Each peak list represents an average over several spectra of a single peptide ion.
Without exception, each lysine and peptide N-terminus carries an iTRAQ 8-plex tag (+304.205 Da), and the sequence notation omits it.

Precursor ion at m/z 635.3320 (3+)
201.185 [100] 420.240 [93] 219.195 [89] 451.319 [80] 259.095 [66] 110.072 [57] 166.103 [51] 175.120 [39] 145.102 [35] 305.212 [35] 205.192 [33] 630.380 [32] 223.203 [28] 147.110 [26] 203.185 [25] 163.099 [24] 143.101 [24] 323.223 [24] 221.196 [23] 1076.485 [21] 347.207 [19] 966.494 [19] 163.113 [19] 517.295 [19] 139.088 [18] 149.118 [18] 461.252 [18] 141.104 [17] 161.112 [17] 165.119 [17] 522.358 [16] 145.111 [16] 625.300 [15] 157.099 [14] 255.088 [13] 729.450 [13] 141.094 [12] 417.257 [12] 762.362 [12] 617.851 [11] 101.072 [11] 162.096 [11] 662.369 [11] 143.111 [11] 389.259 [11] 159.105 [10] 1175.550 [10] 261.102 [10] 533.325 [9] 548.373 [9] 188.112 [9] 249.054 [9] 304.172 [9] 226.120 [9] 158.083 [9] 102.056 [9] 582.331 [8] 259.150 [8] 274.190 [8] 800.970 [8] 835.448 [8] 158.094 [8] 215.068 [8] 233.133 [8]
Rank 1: DPLVVGQEHYDTAR, 0.99
Modified residues: only the fixed ones; Formula: C76[13C]7H130N23[15N]O27; Calculated monoisotopic mass: 1902.9742 Da; Matched intensity: 27%; Bond coverage: 9 of 13; From protein: ATP synthase subunit beta (atpD, P0ABB4)
Matched peaks:
420.240 b1
110.072 immonium H
175.120 y1
305.212 cleaved tag
630.380 b3
1076.485 y9
347.207 y3
517.295 b2
625.300 y5
729.450 b4
762.362 y6
101.072 immonium Q
1175.550 y10
102.056 immonium E
158.094 y1-NH3

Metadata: This sample is of Escherichia coli origin. MS/MS fragmentation: HCD.